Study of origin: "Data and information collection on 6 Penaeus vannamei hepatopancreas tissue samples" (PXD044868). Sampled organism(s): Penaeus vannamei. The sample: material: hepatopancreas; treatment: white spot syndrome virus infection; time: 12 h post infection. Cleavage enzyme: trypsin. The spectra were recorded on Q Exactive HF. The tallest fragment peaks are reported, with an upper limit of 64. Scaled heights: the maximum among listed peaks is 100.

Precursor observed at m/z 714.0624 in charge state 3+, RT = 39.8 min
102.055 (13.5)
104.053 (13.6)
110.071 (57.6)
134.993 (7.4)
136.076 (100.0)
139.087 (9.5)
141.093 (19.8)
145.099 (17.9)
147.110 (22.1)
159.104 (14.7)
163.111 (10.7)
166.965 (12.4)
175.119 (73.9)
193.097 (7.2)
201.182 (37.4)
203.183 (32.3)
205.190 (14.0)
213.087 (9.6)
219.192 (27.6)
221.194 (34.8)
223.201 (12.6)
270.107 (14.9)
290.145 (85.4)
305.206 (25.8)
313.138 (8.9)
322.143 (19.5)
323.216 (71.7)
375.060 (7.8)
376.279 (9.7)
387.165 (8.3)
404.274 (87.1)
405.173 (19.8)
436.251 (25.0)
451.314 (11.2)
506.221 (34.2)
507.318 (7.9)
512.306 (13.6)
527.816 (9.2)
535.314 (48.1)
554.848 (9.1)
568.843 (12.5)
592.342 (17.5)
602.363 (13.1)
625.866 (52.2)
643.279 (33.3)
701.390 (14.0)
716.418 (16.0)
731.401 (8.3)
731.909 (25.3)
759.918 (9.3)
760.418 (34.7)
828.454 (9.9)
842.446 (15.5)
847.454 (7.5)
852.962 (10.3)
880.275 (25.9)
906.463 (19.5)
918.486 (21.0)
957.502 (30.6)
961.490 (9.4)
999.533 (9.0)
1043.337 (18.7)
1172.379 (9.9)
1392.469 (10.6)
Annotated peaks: 175.119 (y(1)), 602.363 (y(6)), 731.401 (y(7)), 957.502 (y(9)), 759.918 (y(11)++), 852.962 (y(12)++), 436.251 (b(1)), 527.816 (b(3)++), 592.342 (b(4)++), 842.446 (y(8)-H2O), 102.055 (Imm-E), 104.053 (Imm-M)
Putative IDs: {"(+304.21)-MWK(+304.21)EPEETVGLGR": 0.99}
Calculated mass: 2139.1608 Da | Precursor mass error: +2.1 ppm | Share of listed intensity explained: 16% | Bond coverage: 7 of 12 | Neutral mass: 2139.165 Da | Order taken from the database: P5-E6, T8-G12